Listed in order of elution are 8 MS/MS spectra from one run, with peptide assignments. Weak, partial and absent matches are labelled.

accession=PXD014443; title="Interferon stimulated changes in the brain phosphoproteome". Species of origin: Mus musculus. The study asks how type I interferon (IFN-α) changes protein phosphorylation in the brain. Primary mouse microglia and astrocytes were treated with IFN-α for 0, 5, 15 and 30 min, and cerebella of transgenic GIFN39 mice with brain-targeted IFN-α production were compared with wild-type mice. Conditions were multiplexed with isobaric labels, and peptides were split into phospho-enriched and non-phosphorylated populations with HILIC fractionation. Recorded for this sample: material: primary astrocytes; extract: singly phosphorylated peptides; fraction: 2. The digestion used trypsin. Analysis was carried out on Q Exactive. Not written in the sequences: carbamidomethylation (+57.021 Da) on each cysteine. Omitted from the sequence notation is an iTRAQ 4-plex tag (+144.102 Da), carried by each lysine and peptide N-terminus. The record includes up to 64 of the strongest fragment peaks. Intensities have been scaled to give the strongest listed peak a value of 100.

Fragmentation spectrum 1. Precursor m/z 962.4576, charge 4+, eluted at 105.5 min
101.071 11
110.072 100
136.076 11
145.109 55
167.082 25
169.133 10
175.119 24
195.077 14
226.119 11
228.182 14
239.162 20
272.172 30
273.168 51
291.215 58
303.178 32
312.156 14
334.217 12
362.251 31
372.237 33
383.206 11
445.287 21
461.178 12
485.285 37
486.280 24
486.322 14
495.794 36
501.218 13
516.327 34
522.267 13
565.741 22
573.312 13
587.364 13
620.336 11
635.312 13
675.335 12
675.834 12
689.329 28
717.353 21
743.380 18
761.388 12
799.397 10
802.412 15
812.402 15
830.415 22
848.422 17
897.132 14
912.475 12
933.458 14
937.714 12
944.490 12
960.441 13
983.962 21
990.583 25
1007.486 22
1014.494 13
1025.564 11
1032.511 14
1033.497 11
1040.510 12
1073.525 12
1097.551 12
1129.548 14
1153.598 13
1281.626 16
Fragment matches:
* 291.22 = y1
* 362.25 = y2
* 383.21 = y6^2+
* 273.17 = b1
* 372.24 = b2
* 486.28 = b3
* 573.31 = b4
* 761.39 = b6
* 848.42 = b7
* 445.29 = y3-64
* 516.33 = y4-64
* 587.36 = y5-64
* 944.49 = y8-64
* 1281.63 = y11-64
* 743.38 = b6-18
* 830.42 = b7-18
* 1014.49 = b9-98
* 689.33 = b12-98^2+
* 802.41 = b14-98^2+
* 101.07 = Q immonium
* 110.07 = H immonium
* 145.11 = tag ion
First choice: QVNSTSSPS(ph)PEHLLAEDRVLDHAEENNAAM(ox)AK picked at isotope +2 [low] or QVNSTSSPS(ph)PEHLLAEDRVLDHAEEN(deam)NAAM(ox)AK picked at isotope +1 [very low] or QVNSTSSPS(ph)PEHLLAEDRVLDHAEENN(deam)AAM(ox)AK picked at isotope +1 [very low]
A deamidated peptide is hard to tell from a heavier isotope of the unmodified one.
From protein: Uracil phosphoribosyltransferase homolog (Uprt, B1AVZ0)

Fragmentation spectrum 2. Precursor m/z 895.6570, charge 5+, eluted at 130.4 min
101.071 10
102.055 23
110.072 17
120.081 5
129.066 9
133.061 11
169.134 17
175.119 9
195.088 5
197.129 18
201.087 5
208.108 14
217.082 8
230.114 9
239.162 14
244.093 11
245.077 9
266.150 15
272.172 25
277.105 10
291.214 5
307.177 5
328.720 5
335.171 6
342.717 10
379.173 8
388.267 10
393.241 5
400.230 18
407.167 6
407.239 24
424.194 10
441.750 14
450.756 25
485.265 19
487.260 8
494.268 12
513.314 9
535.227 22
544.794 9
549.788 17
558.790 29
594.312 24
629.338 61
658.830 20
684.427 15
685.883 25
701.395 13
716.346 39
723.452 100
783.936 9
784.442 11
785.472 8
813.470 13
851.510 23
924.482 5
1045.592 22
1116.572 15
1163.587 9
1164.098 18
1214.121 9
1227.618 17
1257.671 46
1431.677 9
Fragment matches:
* 175.12 = y1
* 272.17 = y2
* 400.23 = y3
* 513.31 = y4
* 723.45 = y6
* 851.51 = y7
* 1045.59 = y9
* 1257.67 = y11
* 629.34 = y11^2+
* 685.88 = y12^2+
* 783.94 = y14^2+
* 684.43 = b5
* 342.72 = b5^2+
* 813.47 = b6
* 407.24 = b6^2+
* 450.76 = b7^2+
* 494.27 = b8^2+
* 1116.57 = b9
* 558.79 = b9^2+
* 594.31 = b10^2+
* 658.83 = b11^2+
* 1431.68 = b12
* 716.35 = b12^2+
* 1163.59 = b21^2+
* 1227.62 = b22^2+
* 441.75 = b7-18^2+
* 485.27 = b8-18^2+
* 549.79 = b9-18^2+
* 785.47 = a6
* 169.13 = int. PV-28
* 195.09 = int. GH
* 197.13 = int. PV
* 201.09 = int. EA
* 217.08 = int. ES
* 245.08 = int. ED
* 407.17 = int. PN(deam)GH
* 535.23 = int. PN(deam)GHQ
* 101.07 = Q immonium
* 102.06 = E immonium
* 110.07 = H immonium
* 784.44 = y14^2+ 13C
* 1164.10 = b21^2+ 13C
First choice: RLAAQESSEAEDVTVDRGPVAQLS(ph)SSPVLPN(deam)GHQPLLQPR [fairly high]
Theoretical neutral mass: 4473.2411 Da
Backbone bonds with an ion: 20 of 39
From protein: WASH complex subunit 2 (Washc2, Q6PGL7)

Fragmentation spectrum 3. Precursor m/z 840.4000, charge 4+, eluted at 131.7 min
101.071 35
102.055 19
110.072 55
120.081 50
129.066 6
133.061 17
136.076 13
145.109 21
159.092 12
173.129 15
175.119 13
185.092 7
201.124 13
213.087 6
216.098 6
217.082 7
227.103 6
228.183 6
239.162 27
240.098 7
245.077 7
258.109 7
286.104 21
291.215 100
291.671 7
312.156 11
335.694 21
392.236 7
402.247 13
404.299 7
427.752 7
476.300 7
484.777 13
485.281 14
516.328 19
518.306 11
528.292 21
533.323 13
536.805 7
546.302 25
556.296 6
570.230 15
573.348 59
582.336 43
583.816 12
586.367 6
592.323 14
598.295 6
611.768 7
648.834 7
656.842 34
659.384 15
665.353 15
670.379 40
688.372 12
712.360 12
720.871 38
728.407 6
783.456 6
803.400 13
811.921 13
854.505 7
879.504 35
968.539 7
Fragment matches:
* 291.22 = y1
* 516.33 = y3
* 573.35 = y4
* 688.37 = y5
* 803.40 = y6
* 476.30 = b3
* 533.32 = b4
* 670.38 = b5
* 335.69 = b5^2+
* 783.46 = b6
* 392.24 = b6^2+
* 854.51 = b7
* 427.75 = b7^2+
* 968.54 = b8
* 484.78 = b8^2+
* 528.29 = b9^2+
* 592.32 = b10^2+
* 656.84 = b11^2+
* 720.87 = b12^2+
* 402.25 = y2-17
* 583.82 = b10-17^2+
* 712.36 = b12-17^2+
* 811.92 = b14-98^2+
* 129.07 = int. AG
* 216.10 = int. SQ
* 217.08 = int. DE-28
* 240.10 = int. QE-18
* 245.08 = int. DE
* 258.11 = int. QE
* 101.07 = Q immonium
* 102.06 = E immonium
* 110.07 = H immonium
* 120.08 = F immonium
* 145.11 = tag ion
* 485.28 = b8^2+ 13C
First choice: IFAGHIANSQEQLS(ph)LQFSNDEDDGPQK picked at isotope +2 [medium] or IFAGHIANSQEQLSLQFS(ph)NDEDDGPQK picked at isotope +2 [very low] or IFAGHIANSQEQLS(ph)LQFSN(deam)DEDDGPQK picked at isotope +1 [very low]
From protein: Caspase-12 (Casp12, O08736)

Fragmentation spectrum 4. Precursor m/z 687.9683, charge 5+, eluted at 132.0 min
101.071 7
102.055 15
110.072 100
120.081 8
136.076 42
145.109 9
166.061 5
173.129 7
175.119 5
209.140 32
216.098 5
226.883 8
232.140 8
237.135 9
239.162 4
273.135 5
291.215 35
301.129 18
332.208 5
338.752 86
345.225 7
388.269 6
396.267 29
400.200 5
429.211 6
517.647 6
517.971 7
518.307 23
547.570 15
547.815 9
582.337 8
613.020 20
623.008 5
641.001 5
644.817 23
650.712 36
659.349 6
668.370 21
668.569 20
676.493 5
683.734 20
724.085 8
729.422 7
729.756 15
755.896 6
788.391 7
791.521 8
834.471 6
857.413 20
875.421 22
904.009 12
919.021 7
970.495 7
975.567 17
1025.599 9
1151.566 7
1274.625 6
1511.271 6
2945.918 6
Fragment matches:
* 291.22 = y1
* 676.49 = y3
* 338.75 = y3^2+
* 791.52 = y4
* 396.27 = y4^2+
* 547.82 = y7^2+
* 517.97 = y10^3+
* 919.02 = y13^2+
* 613.02 = y13^3+
* 975.57 = y14^2+
* 650.71 = y14^3+
* 683.73 = y15^3+
* 729.42 = y16^3+
* 232.14 = b1
* 345.23 = b2
* 659.35 = b6-98
* 788.39 = b7-98
* 875.42 = b8-98
* 1151.57 = b10-98
* 644.82 = b11-98^2+
* 209.14 = int. HV-28
* 237.14 = int. HV
* 273.14 = int. YH-28
* 301.13 = int. YH
* 400.20 = int. YHV
* 102.06 = E immonium
* 110.07 = H immonium
* 136.08 = Y immonium
* 145.11 = tag ion
* 518.31 = y10^3+ 13C
* 729.76 = y16^3+ 13C
First choice: SLS(ph)TSGESLYHVLGLDKNATSDDIKK picked at isotope +1 [low] or SLST(ph)SGESLYHVLGLDKNATSDDIKK picked at isotope +1 [very low] or SLSTS(ph)GESLYHVLGLDKNATSDDIKK picked at isotope +1 [very low]
The peaks do not settle the modification site.
From protein: DnaJ homolog subfamily C member 5 (Dnajc5, P60904)

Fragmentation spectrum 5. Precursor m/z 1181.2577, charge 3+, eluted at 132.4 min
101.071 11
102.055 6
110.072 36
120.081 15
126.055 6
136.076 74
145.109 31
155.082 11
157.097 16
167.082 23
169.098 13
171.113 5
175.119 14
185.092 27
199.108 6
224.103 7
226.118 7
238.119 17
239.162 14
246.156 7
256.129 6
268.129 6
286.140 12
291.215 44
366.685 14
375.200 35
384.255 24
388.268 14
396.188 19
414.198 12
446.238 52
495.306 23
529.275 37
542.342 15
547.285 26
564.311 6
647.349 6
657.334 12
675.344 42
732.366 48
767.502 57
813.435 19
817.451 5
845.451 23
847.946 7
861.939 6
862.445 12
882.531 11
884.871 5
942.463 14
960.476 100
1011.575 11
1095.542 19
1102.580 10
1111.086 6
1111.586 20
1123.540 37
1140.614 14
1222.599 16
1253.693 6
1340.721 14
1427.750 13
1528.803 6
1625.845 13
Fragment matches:
* 291.22 = y1
* 495.31 = y3
* 767.50 = y4
* 384.26 = y4^2+
* 882.53 = y5
* 1011.58 = y6
* 1140.61 = y7
* 1253.69 = y8
* 1340.72 = y9
* 1427.75 = y10
* 1528.80 = y11
* 813.44 = y12^2+
* 246.16 = b1
* 375.20 = b2
* 446.24 = b3
* 547.29 = b4
* 675.34 = b5
* 732.37 = b6
* 845.45 = b7
* 960.48 = b8
* 1123.54 = b9
* 1222.60 = b10
* 847.95 = y13-98^2+
* 1111.09 = y19-98^2+
* 529.28 = b4-18
* 657.33 = b5-18
* 942.46 = b8-18
* 647.35 = a5
* 817.45 = a7
* 1095.54 = a9
* 157.10 = int. PS-28
* 167.08 = int. PS-18
* 171.11 = int. GL
* 185.09 = int. PS
* 199.11 = int. PT
* 238.12 = int. PSA-18
* 256.13 = int. PSA
* 286.14 = int. GLD
* 414.20 = int. QGLD
* 101.07 = Q immonium
* 102.06 = E immonium
* 120.08 = F immonium
* 136.08 = Y immonium
* 145.11 = tag ion
* 1111.59 = y19-98^2+ 13C
First choice: TEATQGLDYVPSAGTIS(ph)PTSSLEEDKGFK picked at isotope +1 [fairly high]
Theoretical neutral mass: 3539.7286 Da
Backbone bonds with an ion: 21 of 28
From protein: Microtubule-associated protein 1A (Map1a, Q9QYR6)

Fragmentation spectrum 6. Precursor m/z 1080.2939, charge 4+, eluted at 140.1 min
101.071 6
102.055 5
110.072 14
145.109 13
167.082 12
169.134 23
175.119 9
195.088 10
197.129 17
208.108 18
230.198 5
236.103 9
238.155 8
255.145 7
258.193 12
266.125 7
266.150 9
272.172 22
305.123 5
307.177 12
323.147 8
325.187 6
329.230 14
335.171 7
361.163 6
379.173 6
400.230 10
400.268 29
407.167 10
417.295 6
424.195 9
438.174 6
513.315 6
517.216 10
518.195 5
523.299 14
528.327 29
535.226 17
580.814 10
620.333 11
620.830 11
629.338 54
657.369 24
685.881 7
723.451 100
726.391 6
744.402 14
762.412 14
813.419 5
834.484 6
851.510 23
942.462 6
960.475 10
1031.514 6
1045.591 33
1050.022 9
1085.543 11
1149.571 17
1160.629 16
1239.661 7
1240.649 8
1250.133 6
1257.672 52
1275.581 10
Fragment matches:
* 175.12 = y1
* 272.17 = y2
* 400.23 = y3
* 513.32 = y4
* 723.45 = y6
* 851.51 = y7
* 1045.59 = y9
* 523.30 = y9^2+
* 580.81 = y10^2+
* 1257.67 = y11
* 629.34 = y11^2+
* 685.88 = y12^2+
* 258.19 = b1
* 329.23 = b2
* 400.27 = b3
* 528.33 = b4
* 657.37 = b5
* 744.40 = b6
* 960.48 = b8
* 1031.51 = b9
* 1275.58 = b11
* 1050.02 = b19^2+
* 1085.54 = b20^2+
* 1149.57 = b21^2+
* 255.15 = y2-17
* 834.48 = y7-17
* 1240.65 = y11-17
* 620.83 = y11-17^2+
* 726.39 = b6-18
* 813.42 = b7-18
* 942.46 = b8-18
* 230.20 = a1
* 169.13 = int. PV-28
* 195.09 = int. GH
* 197.13 = int. PV
* 266.13 = int. HQ
* 323.15 = int. GHQ
* 325.19 = int. GPVA
* 407.17 = int. PN(deam)GH
* 438.17 = int. N(deam)GHQ
* 535.23 = int. PN(deam)GHQ
* 101.07 = Q immonium
* 102.06 = E immonium
* 110.07 = H immonium
* 145.11 = tag ion
First choice: LAAQESSEAEDVTVDRGPVAQLSS(ph)SPVLPN(deam)GHQPLLQPR [fairly high]
Theoretical neutral mass: 4317.1400 Da
Backbone bonds with an ion: 22 of 38
From protein: WASH complex subunit 2 (Washc2, Q6PGL7)

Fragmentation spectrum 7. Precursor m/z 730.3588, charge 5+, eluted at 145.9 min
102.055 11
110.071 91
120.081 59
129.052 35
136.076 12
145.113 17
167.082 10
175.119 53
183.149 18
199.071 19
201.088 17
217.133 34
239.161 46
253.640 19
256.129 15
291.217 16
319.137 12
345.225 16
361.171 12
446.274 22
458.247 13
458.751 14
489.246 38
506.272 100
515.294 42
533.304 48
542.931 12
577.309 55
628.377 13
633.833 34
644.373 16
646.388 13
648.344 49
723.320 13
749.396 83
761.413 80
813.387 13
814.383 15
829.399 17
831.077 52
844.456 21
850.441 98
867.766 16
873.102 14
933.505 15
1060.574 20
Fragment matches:
* 175.12 = y1
* 506.27 = y4
* 253.64 = y4^2+
* 577.31 = y5
* 648.34 = y6
* 749.40 = y7
* 850.44 = y8
* 1060.57 = y10
* 345.23 = b2
* 446.27 = b3
* 533.30 = b4
* 646.39 = b5
* 761.41 = b6
* 933.51 = b8
* 489.25 = y4-17
* 633.83 = y12-98^2+
* 515.29 = b4-18
* 628.38 = b5-18
* 844.46 = b7-18
* 201.09 = int. AE
* 102.06 = E immonium
* 110.07 = H immonium
* 120.08 = F immonium
First choice: SLTSLDTALAELRDNHSQADHS(ph)PLTTAAPFSR picked at isotope +1 [medium] or SLTSLDTALAELRDNHS(ph)QADHSPLTTAAPFSR picked at isotope +1 [very low]
The peaks do not settle the modification site.

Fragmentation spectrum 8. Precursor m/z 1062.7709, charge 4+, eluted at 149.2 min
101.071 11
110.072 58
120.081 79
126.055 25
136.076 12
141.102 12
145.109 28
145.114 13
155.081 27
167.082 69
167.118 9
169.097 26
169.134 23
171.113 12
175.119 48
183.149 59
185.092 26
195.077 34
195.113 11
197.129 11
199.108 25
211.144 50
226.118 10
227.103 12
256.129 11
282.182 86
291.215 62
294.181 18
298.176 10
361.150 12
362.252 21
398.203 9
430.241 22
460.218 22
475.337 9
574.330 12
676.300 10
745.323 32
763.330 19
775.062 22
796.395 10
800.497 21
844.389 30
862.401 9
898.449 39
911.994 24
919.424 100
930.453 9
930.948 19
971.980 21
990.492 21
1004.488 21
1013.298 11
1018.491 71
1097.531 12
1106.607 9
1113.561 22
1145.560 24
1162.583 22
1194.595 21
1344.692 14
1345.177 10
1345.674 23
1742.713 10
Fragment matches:
* 175.12 = y1
* 430.24 = y4
* 930.45 = y16^2+
* 1145.56 = y20^2+
* 796.40 = y21^3+
* 676.30 = b6
* 763.33 = b7
* 862.40 = b8
* 919.42 = b9
* 1018.49 = b10
* 898.45 = y16-64^2+
* 1113.56 = y20-64^2+
* 745.32 = b7-18
* 844.39 = b8-18
* 990.49 = a10
* 256.13 = int. PAS
* 282.18 = int. PIA
* 298.18 = int. VPT
* 101.07 = Q immonium
* 110.07 = H immonium
* 120.08 = F immonium
* 136.08 = Y immonium
* 145.11 = tag ion
* 930.95 = y16^2+ 13C
First choice: ENSGSGSVGVPIAVPTPS(ph)PPSVFPGHPVQFYSM(ox)NRPASR picked at isotope +1 [low] or ENSGSGSVGVPIAVPT(ph)PSPPSVFPGHPVQFYSM(ox)NRPASR picked at isotope +1 [very low] or ENSGSGSVGVPIAVPTPSPPSVFPGHPVQFY(ph)SM(ox)NRPASR picked at isotope +1 [very low] or ENSGSGSVGVPIAVPT(ph)PSPPSVFPGHPVQFYSM(ox)N(deam)RPASR [very low]
From protein: Abl interactor 2 (Abi2, P62484)